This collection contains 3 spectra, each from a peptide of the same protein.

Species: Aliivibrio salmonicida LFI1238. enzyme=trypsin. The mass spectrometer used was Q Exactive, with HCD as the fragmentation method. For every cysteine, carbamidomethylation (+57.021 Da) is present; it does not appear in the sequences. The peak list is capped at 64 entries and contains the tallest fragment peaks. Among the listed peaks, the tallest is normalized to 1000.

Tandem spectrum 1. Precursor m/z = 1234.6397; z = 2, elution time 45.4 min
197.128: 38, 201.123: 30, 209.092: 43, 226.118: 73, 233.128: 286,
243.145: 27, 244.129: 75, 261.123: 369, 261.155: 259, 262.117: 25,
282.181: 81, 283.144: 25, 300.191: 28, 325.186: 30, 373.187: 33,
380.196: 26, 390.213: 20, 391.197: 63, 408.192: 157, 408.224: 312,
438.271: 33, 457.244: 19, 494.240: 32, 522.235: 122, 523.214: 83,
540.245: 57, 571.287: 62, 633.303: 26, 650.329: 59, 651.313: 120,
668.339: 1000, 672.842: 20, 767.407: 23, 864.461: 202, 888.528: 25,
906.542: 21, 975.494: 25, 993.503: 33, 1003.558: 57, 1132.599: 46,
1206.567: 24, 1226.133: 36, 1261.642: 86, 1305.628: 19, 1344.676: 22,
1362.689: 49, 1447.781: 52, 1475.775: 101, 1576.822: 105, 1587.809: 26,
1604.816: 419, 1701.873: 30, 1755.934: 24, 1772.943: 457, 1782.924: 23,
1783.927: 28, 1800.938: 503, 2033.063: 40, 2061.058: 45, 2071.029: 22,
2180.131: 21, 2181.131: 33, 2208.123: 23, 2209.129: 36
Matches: {"ISVVGIYRDEETLEPVPYFNK": "99%"}
Explained peaks: 197.13: internal PV; 201.12: b2+; 233.13: internal PY-CO; 243.15: y2-H2O+; 244.13: y2-NH3+; 261.12: internal PY; 261.16: y2+; 262.12: internal FN; 282.18: b3-H2O+; 300.19: b3+; 390.21: y3-H2O+; 391.20: y3-NH3+; 408.19: internal PYF; 408.22: y3+; 438.27: b5-H2O+; 457.24: internal PVPY; 522.24: internal PYFN; 571.29: y4+; 651.31: y5-NH3+; 668.34: y5+; 672.84: b12-H2O++; 767.41: y6+; 864.46: y7+; 888.53: b8+; 975.49: y8-H2O+; 993.50: y8+; 1003.56: b9+; 1132.60: b10+; 1226.13: parent-NH3++; 1261.64: b11+; 1344.68: b12-H2O+; 1362.69: b12+; 1447.78: a13+; 1475.78: b13+; 1576.82: a14+; 1604.82: b14+; 1701.87: b15+; 1772.94: a16+; 1782.92: b16-H2O+; 1783.93: b16-H2O+ isotope; 1800.94: b16+; 2033.06: a18+; 2061.06: b18+; 2180.13: a19+; 2181.13: a19+ isotope; 2208.12: b19+; 2209.13: b19+ isotope

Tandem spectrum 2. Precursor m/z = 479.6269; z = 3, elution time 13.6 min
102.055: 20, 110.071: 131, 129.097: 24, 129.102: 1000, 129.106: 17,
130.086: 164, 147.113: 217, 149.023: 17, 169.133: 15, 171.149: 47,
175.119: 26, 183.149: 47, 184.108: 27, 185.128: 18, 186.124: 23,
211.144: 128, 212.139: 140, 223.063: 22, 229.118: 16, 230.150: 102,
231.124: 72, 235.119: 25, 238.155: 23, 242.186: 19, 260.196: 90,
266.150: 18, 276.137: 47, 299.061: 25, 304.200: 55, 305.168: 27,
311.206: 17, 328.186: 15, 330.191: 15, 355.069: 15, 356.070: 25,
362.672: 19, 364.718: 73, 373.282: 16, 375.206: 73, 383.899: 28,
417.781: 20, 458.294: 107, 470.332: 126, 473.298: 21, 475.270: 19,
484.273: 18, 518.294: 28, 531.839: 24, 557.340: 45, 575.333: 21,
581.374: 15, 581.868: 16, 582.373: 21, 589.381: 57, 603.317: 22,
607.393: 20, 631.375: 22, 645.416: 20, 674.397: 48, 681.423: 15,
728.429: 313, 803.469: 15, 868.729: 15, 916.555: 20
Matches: {"M[Oxidation]KVVEVKHPLIK": "99%"}
Explained peaks: 102.06: E immonium; 110.07: H immonium; 129.10: y1-H2O+; 130.09: y1-NH3+; 147.11: y1+; 212.14: b2-CH4SO+; 242.19: y2-H2O+; 260.20: y2+; 276.14: b2+; 304.20: y5++; 311.21: b3-CH4SO+; 328.19: internal VVE; 373.28: y3+; 375.21: b3+; 417.78: y7++; 458.29: parent-CH4SO+++; 470.33: y4+; 473.30: y8-H2O++; 475.27: b8-H2O++; 484.27: b8++; 531.84: y9++; 581.37: y10++; 603.32: b5+; 607.39: y5+; 645.42: y11++

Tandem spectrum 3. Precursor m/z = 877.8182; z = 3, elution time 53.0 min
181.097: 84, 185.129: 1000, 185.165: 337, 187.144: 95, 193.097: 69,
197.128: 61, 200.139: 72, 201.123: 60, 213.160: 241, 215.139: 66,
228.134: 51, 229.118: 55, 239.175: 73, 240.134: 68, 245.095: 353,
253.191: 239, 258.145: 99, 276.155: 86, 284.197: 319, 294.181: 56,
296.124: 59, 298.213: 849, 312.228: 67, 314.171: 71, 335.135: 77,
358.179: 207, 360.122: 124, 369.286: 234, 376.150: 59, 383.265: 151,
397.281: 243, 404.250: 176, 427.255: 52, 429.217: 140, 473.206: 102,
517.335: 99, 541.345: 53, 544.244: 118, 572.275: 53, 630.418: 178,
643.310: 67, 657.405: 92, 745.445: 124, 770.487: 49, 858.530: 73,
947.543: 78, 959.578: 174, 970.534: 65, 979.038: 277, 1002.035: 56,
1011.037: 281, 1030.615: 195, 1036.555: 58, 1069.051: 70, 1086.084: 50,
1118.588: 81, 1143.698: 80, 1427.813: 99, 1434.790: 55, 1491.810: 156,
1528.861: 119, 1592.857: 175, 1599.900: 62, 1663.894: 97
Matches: {"IALVVDPM[Oxidation]LATGGSM[Oxidation]IATLDLLKEK": "99%"}
Explained peaks: 185.13: b2+; 185.17: internal LV-CO; 187.14: internal TL-CO; 197.13: internal TL-H2O; 201.12: internal LD-CO; 213.16: internal LV; 215.14: internal TL; 229.12: internal LD; 245.10: internal PM[Oxidation]; 258.15: y2-H2O+; 276.16: y2+; 284.20: internal ALV; 298.21: b3+; 312.23: internal LVV; 314.17: internal VVD; 358.18: internal PM[Oxidation]L; 360.12: internal DPM[Oxidation]; 369.29: a4+; 383.27: internal ALVV; 397.28: b4+; 404.25: y3+; 427.26: internal LVVD; 429.22: internal PM[Oxidation]LA; 473.21: internal DPM[Oxidation]L; 517.34: y4+; 630.42: y5+; 745.45: y6+; 858.53: y7+; 959.58: y8+; 979.04: y19-CH4SO++; 1002.04: y19-H2O++; 1011.04: y19++; 1030.62: y9+; 1143.70: y10+; 1427.81: y14-CH4SO+; 1434.79: y13+; 1491.81: y14+; 1528.86: y15-CH4SO+; 1592.86: y15+; 1599.90: y16-CH4SO+; 1663.89: y16+

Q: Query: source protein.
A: Uracil phosphoribosyltransferase (upp, B6EJU2).

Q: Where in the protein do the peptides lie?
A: MKVVEVKHPLIK (1-12), ISVVGIYRDEETLEPVPYFNK (96-116), IALVVDPMLATGGSMIATLDLLKEK (125-149).

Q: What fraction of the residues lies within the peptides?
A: 28% of the protein: 58 of 208 residues.